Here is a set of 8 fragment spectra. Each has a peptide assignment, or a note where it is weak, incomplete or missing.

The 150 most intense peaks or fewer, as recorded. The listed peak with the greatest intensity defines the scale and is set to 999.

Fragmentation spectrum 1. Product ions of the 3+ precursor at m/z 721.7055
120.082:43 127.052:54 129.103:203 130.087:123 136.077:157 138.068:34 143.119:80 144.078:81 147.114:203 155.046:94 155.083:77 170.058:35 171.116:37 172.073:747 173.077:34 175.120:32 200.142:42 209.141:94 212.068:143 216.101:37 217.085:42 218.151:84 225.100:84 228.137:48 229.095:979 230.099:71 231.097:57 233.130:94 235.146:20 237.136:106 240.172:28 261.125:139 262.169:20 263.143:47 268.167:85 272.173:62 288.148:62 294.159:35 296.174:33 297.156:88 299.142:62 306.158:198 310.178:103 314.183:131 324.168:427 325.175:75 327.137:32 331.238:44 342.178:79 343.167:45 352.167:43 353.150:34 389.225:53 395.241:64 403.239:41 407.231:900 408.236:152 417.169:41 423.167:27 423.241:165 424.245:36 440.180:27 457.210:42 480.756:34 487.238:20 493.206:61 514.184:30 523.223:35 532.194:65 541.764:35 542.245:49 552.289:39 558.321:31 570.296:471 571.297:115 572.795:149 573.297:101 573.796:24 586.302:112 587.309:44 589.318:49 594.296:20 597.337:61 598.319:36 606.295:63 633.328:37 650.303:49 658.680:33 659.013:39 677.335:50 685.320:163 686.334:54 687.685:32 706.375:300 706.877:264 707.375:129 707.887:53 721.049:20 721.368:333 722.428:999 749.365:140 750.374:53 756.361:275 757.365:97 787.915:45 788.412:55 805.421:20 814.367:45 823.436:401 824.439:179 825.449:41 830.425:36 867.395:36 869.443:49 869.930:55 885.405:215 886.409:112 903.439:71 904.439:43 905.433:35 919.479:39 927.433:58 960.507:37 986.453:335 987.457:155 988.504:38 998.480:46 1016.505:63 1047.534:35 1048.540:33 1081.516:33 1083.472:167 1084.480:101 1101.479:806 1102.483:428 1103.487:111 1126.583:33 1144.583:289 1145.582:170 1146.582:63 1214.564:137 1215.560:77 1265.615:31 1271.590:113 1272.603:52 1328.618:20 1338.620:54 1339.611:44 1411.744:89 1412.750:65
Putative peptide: VSHVYYPGLPSHPEHELAK selected as M+3
Chance of being right: 0.99
Ion assignments: 129.103 -> y1-18, 130.087 -> y1-17, 136.077 -> immonium Y, 147.114 -> y1, 200.142 -> y2-18, 218.151 -> y2, 268.167 -> int. PGL, 296.174 -> a3, 306.158 -> b3-18, 324.168 -> b3, 331.238 -> y3, 395.241 -> a4, 423.241 -> b4, 424.245 -> b4+i, 480.756 -> y8^2, 493.206 -> int. PEHE, 572.795 -> y10^2, 573.297 -> y10^2+i, 573.796 -> y10^2+2i, 586.302 -> b5, 587.309 -> b5+i, 589.318 -> int. PGLPSH, 597.337 -> y5, 606.295 -> int. PEHEL, 677.335 -> int. PEHELA, 687.685 -> y18^3, 706.375 -> y13^2, 706.877 -> y13^2+i, 707.375 -> y13^2+2i, 721.368 -> a6, 749.365 -> b6, 750.374 -> b6+i, 787.915 -> y14^2, 788.412 -> y14^2+i, 805.421 -> y7-18, 823.436 -> y7, 824.439 -> y7+i, 825.449 -> y7+2i, 869.443 -> y15^2, 903.439 -> b8, 904.439 -> b8+i, 960.507 -> y8, 998.480 -> b18-18^2, 1047.534 -> y9, 1048.540 -> y9+i, 1126.583 -> y10-18, 1144.583 -> y10, 1145.582 -> y10+i, 1146.582 -> y10+2i, 1411.744 -> y13, 1412.750 -> y13+i

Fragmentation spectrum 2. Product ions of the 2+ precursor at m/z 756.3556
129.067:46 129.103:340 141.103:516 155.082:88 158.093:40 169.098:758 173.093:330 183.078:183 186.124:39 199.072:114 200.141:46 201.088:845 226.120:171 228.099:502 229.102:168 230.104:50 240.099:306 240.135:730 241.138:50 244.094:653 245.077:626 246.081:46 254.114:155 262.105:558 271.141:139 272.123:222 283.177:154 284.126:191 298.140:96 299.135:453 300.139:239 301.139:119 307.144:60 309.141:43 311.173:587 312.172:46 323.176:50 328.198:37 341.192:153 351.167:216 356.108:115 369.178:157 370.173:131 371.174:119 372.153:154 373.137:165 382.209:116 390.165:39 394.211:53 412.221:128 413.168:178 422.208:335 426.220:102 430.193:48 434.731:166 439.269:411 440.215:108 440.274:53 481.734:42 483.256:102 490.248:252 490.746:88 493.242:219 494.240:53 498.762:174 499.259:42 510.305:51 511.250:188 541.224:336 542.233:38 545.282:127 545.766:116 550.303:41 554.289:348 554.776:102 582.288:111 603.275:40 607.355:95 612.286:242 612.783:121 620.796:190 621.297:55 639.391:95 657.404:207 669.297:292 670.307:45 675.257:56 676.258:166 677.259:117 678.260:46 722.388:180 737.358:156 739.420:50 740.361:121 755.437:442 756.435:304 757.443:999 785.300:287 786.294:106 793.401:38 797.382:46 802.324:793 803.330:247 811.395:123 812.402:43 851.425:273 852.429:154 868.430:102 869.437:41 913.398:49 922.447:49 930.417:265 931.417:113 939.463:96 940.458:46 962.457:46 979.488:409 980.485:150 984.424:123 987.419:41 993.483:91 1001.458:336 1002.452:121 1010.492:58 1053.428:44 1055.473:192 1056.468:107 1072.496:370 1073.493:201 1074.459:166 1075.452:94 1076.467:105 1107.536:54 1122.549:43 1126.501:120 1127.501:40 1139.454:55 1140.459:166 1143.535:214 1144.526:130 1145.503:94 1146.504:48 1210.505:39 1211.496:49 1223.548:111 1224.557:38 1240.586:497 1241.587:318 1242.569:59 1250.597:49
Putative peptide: EAAPAAAKPADEQQS[Formyl]
Chance of being right: 0.90
Ion assignments: 141.103 -> int. AP-28, 169.098 -> int. AP, 173.093 -> a2, 183.078 -> b2-18, 200.141 -> int. AK, 201.088 -> b2, 240.135 -> int. AAP, 241.138 -> int. AAP+i, 244.094 -> y2-18, 245.077 -> y2-17, 246.081 -> y2-17+i, 254.114 -> b3-18, 262.105 -> y2, 272.123 -> b3, 284.126 -> int. PAD, 311.173 -> int. AAPA, 351.167 -> b4-18, 369.178 -> b4, 372.153 -> y3-18, 373.137 -> y3-17, 390.165 -> y3, 412.221 -> a5, 413.168 -> int. PADE, 422.208 -> b5-18, 439.269 -> int. PAAAK, 440.215 -> b5, 440.274 -> int. PAAAK+i, 483.256 -> a6, 493.242 -> b6-18, 511.250 -> b6, 541.224 -> int. PADEQ, 582.288 -> b7, 612.286 -> y12-17^2, 612.783 -> y12-17^2+i, 620.796 -> y12^2, 621.297 -> y12^2+i, 785.300 -> y7-17, 802.324 -> y7, 803.330 -> y7+i, 913.398 -> y8-17, 930.417 -> y8, 931.417 -> y8+i, 984.424 -> y9-17, 1001.458 -> y9, 1055.473 -> y10-17, 1056.468 -> y10-17+i, 1072.496 -> y10, 1073.493 -> y10+i, 1122.549 -> b12, 1126.501 -> y11-17, 1127.501 -> y11-17+i, 1143.535 -> y11, 1223.548 -> y12-17, 1224.557 -> y12-17+i, 1240.586 -> y12, 1241.587 -> y12+i, 1250.597 -> b13

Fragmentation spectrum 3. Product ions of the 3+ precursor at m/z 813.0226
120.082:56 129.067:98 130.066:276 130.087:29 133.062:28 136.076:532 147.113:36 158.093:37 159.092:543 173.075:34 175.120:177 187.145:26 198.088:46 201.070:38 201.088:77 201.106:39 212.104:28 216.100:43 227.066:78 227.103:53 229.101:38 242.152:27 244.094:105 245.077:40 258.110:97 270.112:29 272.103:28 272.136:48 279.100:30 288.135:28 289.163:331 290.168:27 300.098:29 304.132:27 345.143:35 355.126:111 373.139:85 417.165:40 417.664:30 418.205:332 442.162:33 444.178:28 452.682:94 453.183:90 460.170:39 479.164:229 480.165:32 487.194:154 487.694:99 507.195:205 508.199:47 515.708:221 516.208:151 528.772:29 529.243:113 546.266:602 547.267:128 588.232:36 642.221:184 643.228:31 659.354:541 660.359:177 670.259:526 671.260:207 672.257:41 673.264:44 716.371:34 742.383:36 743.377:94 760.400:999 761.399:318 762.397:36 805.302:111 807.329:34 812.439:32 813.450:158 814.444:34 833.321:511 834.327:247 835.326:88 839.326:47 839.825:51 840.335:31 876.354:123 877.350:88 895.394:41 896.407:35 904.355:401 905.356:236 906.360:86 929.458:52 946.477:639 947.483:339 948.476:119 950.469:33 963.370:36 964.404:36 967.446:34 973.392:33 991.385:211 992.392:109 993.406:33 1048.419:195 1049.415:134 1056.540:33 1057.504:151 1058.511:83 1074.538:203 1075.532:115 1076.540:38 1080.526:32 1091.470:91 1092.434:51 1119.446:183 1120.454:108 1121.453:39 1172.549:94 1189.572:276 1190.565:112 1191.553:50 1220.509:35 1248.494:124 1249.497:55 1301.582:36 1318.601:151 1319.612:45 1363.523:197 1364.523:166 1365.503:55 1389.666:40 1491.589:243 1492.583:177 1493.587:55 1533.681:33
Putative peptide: M[Oxidation]VYD[Dehydrated]YYASGAEDQWTLQENR
Chance of being right: 0.80
Ion assignments: 129.067 -> int. GA, 136.076 -> immonium Y, 158.093 -> y1-17, 159.092 -> immonium W, 175.120 -> y1, 198.088 -> int. ASG-18, 201.088 -> int. AE, 216.100 -> int. ASG, 227.066 -> int. ED-18, 229.101 -> b2-18, 242.152 -> int. LQ, 244.094 -> int. DQ, 245.077 -> int. ED, 258.110 -> int. QE, 272.136 -> y2-17, 288.135 -> int. WT, 289.163 -> y2, 290.168 -> y2+i, 345.143 -> int. SGAE, 355.126 -> int. EDQ-18, 373.139 -> int. EDQ, 418.205 -> y3, 444.178 -> int. AEDQ, 507.195 -> b4, 508.199 -> b4+i, 528.772 -> y8-18^2, 529.243 -> y4-17, 546.266 -> y4, 547.267 -> y4+i, 659.354 -> y5, 660.359 -> y5+i, 670.259 -> b5, 671.260 -> b5+i, 672.257 -> b5+2i, 742.383 -> y6-18, 743.377 -> y6-17, 760.400 -> y6, 761.399 -> y6+i, 762.397 -> y6+2i, 807.329 -> p-17^3, 833.321 -> b6, 834.327 -> b6+i, 835.326 -> b6+2i, 904.355 -> b7, 905.356 -> b7+i, 906.360 -> b7+2i, 929.458 -> y7-17, 946.477 -> y7, 947.483 -> y7+i, 973.392 -> b8-18, 991.385 -> b8, 992.392 -> b8+i, 1048.419 -> b9, 1049.415 -> b9+i, 1056.540 -> y8-18, 1057.504 -> y8-17, 1058.511 -> y8-17+i, 1074.538 -> y8, 1075.532 -> y8+i, 1076.540 -> y8+2i, 1119.446 -> b10, 1120.454 -> b10+i, 1121.453 -> b10+2i, 1172.549 -> y9-17, 1189.572 -> y9, 1190.565 -> y9+i, 1248.494 -> b11, 1249.497 -> b11+i, 1301.582 -> y10-17, 1318.601 -> y10, 1319.612 -> y10+i, 1363.523 -> b12, 1364.523 -> b12+i, 1389.666 -> y11, 1491.589 -> b13, 1492.583 -> b13+i, 1493.587 -> b13+2i, 1533.681 -> y13

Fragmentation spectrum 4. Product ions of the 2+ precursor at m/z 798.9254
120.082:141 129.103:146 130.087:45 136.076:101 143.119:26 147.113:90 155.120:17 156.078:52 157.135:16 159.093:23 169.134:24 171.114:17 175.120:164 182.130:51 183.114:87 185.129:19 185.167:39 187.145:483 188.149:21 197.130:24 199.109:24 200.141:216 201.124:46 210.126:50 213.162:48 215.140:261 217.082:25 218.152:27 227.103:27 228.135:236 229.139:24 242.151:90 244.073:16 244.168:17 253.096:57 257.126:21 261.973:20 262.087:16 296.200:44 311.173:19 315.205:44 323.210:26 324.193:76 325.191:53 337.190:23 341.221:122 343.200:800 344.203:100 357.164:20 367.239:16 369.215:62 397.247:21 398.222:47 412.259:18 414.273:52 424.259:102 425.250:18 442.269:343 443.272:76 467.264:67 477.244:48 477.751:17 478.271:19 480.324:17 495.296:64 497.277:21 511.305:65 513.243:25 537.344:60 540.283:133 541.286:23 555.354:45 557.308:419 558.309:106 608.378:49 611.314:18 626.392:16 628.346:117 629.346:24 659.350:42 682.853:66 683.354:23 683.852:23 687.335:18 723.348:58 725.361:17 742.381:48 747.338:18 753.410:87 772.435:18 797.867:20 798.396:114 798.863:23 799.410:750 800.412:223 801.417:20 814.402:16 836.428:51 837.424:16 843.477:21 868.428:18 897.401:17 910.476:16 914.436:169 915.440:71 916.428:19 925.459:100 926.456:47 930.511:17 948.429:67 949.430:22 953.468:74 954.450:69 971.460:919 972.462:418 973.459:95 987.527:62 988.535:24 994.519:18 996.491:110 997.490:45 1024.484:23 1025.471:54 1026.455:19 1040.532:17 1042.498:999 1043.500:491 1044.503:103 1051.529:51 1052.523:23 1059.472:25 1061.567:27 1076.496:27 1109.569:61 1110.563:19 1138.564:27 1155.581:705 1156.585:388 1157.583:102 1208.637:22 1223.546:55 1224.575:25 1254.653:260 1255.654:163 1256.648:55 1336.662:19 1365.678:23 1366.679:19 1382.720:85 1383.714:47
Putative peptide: TIQVLAGDGNAPGS[Formyl]IR
Chance of being right: 0.85
Ion assignments: 157.135 -> int. LA-28, 175.120 -> y1, 185.129 -> int. LA, 185.167 -> int. VL-28, 187.145 -> a2, 188.149 -> a2+i, 197.130 -> b2-18, 200.141 -> int. QV-28, 213.162 -> int. VL, 215.140 -> b2, 228.135 -> int. QV, 229.139 -> int. QV+i, 242.151 -> int. IQ, 315.205 -> a3, 325.191 -> b3-18, 341.221 -> int. IQV, 343.200 -> b3, 344.203 -> b3+i, 412.259 -> int. QVLA, 414.273 -> a4, 424.259 -> b4-18, 442.269 -> b4, 443.272 -> b4+i, 513.243 -> y11-17^2, 537.344 -> b5-18, 540.283 -> y5-17, 541.286 -> y5-17+i, 555.354 -> b5, 557.308 -> y5, 558.309 -> y5+i, 608.378 -> b6-18, 611.314 -> y6-17, 626.392 -> b6, 628.346 -> y6, 629.346 -> y6+i, 682.853 -> y14-18^2, 683.354 -> y14-18^2+i, 683.852 -> y14-18^2+2i, 725.361 -> y7-17, 914.436 -> y9, 915.440 -> y9+i, 971.460 -> y10, 972.462 -> y10+i, 973.459 -> y10+2i, 1024.484 -> y11-18, 1025.471 -> y11-17, 1042.498 -> y11, 1043.500 -> y11+i, 1044.503 -> y11+2i, 1138.564 -> y12-17, 1155.581 -> y12, 1156.585 -> y12+i, 1157.583 -> y12+2i, 1254.653 -> y13, 1255.654 -> y13+i, 1256.648 -> y13+2i, 1365.678 -> y14-17, 1366.679 -> y14-17+i, 1382.720 -> y14, 1383.714 -> y14+i

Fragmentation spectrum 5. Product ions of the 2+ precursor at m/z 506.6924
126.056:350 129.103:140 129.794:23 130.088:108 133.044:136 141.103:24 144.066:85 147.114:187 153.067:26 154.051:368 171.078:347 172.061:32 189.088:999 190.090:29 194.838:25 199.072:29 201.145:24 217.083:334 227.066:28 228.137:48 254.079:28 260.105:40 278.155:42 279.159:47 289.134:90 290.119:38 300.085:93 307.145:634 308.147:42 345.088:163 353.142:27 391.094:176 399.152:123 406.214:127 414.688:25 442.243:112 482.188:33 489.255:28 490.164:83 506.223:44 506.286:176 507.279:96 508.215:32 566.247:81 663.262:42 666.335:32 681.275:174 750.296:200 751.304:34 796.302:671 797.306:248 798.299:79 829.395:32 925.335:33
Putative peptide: SEDS[Formyl]C[Carbamidomethyl]VC[Carbamidomethyl]K
Chance of being right: 0.90
Ion assignments: 129.103 -> y1-18, 130.088 -> y1-17, 133.044 -> immonium C(cam), 147.114 -> y1, 189.088 -> a2, 190.090 -> a2+i, 199.072 -> b2-18, 217.083 -> b2, 289.134 -> y2-18, 290.119 -> y2-17, 307.145 -> y2, 308.147 -> y2+i, 391.094 -> int. DS[Formyl]C[Carbamidomethyl], 406.214 -> y3, 490.164 -> int. DS[Formyl]C[Carbamidomethyl]V, 566.247 -> y4, 663.262 -> y5-18, 681.275 -> y5, 796.302 -> y6, 797.306 -> y6+i, 925.335 -> y7

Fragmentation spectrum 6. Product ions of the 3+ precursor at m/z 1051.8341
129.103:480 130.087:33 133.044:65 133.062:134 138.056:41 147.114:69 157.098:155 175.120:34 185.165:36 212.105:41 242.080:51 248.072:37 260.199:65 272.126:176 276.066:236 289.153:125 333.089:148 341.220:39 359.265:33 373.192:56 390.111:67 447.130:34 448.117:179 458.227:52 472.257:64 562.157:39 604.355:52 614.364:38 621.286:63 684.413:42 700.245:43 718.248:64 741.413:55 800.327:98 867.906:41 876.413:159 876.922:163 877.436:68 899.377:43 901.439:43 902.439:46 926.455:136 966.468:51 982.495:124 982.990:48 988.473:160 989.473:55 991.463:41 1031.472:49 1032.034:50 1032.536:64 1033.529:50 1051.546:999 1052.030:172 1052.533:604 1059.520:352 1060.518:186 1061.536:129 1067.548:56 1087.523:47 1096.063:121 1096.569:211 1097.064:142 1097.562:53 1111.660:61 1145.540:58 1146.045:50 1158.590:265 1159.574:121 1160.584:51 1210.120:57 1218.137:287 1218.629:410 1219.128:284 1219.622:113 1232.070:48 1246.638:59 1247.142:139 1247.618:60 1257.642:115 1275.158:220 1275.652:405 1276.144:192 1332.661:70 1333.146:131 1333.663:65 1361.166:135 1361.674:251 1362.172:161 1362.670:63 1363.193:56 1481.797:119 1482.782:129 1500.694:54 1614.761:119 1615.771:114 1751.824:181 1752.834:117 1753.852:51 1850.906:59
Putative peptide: GVDC[Carbamidomethyl]GDGGPFGAVIVHNNEVVASC[Carbamidomethyl]HNMVLK selected as M+1
Chance of being right: 0.99
Ion assignments: 129.103 -> a2, 130.087 -> y1-17, 133.044 -> immonium C(cam), 147.114 -> y1, 157.098 -> b2, 212.105 -> int. GGP, 248.072 -> int. SC[Carbamidomethyl], 260.199 -> y2, 272.126 -> b3, 276.066 -> int. DC[Carbamidomethyl], 333.089 -> int. DC[Carbamidomethyl]G, 341.220 -> int. GAVI, 359.265 -> y3, 390.111 -> int. C[Carbamidomethyl]GDG, 448.117 -> int. DC[Carbamidomethyl]GD, 472.257 -> int. PFGAV, 604.355 -> y5, 700.245 -> b8-18, 718.248 -> b8, 741.413 -> y6, 867.906 -> y15-17^2, 876.413 -> y15^2, 876.922 -> y15^2+i, 901.439 -> y7, 902.439 -> y7+i, 982.495 -> y17^2, 982.990 -> y17^2+i, 988.473 -> y8, 989.473 -> y8+i, 1032.034 -> y18^2, 1032.536 -> y18^2+i, 1059.520 -> y9, 1060.518 -> y9+i, 1067.548 -> y19^2, 1096.063 -> y20^2, 1096.569 -> y20^2+i, 1097.064 -> y20^2+2i, 1097.562 -> y20^2+3i, 1158.590 -> y10, 1218.137 -> y22^2, 1218.629 -> y22^2+i, 1219.128 -> y22^2+2i, 1219.622 -> y22^2+3i, 1246.638 -> y23^2, 1247.142 -> y23^2+i, 1257.642 -> y11, 1275.158 -> y24^2, 1275.652 -> y24^2+i, 1276.144 -> y24^2+2i, 1332.661 -> y25^2, 1361.166 -> y26^2, 1361.674 -> y26^2+i, 1362.172 -> y26^2+2i, 1362.670 -> y26^2+3i, 1614.761 -> y14, 1615.771 -> y14+i, 1751.824 -> y15, 1752.834 -> y15+i, 1753.852 -> y15+2i, 1850.906 -> y16

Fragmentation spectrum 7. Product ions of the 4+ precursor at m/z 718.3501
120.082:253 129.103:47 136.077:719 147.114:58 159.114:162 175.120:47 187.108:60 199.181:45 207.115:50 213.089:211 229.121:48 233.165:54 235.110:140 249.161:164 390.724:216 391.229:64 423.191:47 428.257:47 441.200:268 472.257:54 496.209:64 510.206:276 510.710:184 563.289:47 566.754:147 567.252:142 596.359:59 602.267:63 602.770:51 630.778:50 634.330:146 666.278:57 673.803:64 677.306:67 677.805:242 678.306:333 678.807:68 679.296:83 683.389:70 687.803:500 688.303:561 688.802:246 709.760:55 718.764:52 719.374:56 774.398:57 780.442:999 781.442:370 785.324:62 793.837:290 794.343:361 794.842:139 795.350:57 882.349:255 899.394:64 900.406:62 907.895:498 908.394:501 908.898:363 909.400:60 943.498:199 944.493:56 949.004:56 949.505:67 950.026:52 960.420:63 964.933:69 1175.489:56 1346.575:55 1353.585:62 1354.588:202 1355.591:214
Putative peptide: M[Oxidation]FNTE[Dehydrated]FNHIAGNPDLDLYPSHLQAK
Chance of being right: 0.60
Other possibilities: M[Oxidation]FNT[Dehydrated]EFNHIAGNPDLDLYPSHLQAK [0.25]
Same sequence; the site is what is uncertain.
Ion assignments under the best match: 120.082 -> immonium F, 129.103 -> y1-18, 136.077 -> immonium Y, 147.114 -> y1, 213.089 -> int. TE[Dehydrated], 229.121 -> int. DL, 390.724 -> y7^2, 391.229 -> y7^2+i, 441.200 -> int. PDLD, 472.257 -> y8^2, 510.206 -> b4, 566.754 -> b9^2, 567.252 -> b9^2+i, 596.359 -> y5, 602.267 -> b10^2, 602.770 -> b10^2+i, 630.778 -> b11^2, 679.296 -> b12-17^2, 683.389 -> y6, 687.803 -> b12^2, 688.303 -> b12^2+i, 688.802 -> b12^2+2i, 780.442 -> y7, 781.442 -> y7+i, 785.324 -> b14-17^2, 793.837 -> b14^2, 794.343 -> b14^2+i, 794.842 -> b14^2+2i, 795.350 -> b14^2+3i, 882.349 -> b7, 899.394 -> b16-17^2, 907.895 -> b16^2, 908.394 -> b16^2+i, 908.898 -> b16^2+2i, 909.400 -> b16^2+3i, 943.498 -> y8, 944.493 -> y8+i

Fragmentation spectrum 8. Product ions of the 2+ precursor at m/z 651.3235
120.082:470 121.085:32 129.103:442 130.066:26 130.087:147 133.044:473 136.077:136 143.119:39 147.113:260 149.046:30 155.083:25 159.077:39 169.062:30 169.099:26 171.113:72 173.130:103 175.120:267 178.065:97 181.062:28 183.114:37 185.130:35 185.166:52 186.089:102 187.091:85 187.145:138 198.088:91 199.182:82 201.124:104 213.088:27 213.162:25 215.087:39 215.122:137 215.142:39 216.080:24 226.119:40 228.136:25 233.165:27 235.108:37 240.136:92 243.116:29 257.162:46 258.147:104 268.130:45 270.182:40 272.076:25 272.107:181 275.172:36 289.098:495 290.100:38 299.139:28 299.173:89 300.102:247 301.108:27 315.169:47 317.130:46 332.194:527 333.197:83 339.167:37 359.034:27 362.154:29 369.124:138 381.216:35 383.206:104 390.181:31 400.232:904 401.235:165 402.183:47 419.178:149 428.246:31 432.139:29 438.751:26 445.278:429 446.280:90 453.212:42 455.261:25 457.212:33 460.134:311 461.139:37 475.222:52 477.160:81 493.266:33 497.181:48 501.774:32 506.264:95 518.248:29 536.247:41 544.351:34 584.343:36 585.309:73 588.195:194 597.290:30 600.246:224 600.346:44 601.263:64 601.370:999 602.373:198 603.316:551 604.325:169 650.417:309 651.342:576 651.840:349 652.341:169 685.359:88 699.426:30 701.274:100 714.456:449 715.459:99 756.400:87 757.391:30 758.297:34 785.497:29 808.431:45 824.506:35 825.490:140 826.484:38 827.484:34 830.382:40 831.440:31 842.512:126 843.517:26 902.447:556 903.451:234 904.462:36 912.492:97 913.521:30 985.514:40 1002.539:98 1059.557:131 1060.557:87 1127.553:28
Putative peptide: C[Pyro-carbamidomethyl]GVC[Carbamidomethyl]QIGVIGQK
Chance of being right: 0.70
Ion assignments: 129.103 -> y1-18, 130.087 -> y1-17, 133.044 -> immonium C(cam), 147.113 -> y1, 257.162 -> y2-18, 258.147 -> y2-17, 270.182 -> int. IGV, 272.107 -> a3, 275.172 -> y2, 299.173 -> int. QIG, 300.102 -> b3, 301.108 -> b3+i, 315.169 -> y3-17, 317.130 -> int. GVC[Carbamidomethyl], 332.194 -> y3, 333.197 -> y3+i, 402.183 -> int. C[Carbamidomethyl]QI, 428.246 -> y4-17, 432.139 -> a4, 445.278 -> y4, 446.280 -> y4+i, 460.134 -> b4, 461.139 -> b4+i, 493.266 -> y9-17^2, 501.774 -> y9^2, 544.351 -> y5, 584.343 -> y6-17, 588.195 -> b5, 601.370 -> y6, 602.373 -> y6+i, 701.274 -> b6, 714.456 -> y7, 715.459 -> y7+i, 758.297 -> b7, 825.490 -> y8-17, 842.512 -> y8, 843.517 -> y8+i, 985.514 -> y9-17, 1002.539 -> y9

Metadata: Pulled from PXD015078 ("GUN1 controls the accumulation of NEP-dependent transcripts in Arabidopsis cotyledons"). The sample was taken from Arabidopsis thaliana. Peptides were produced with trypsin as the protease. Instrument = Q Exactive.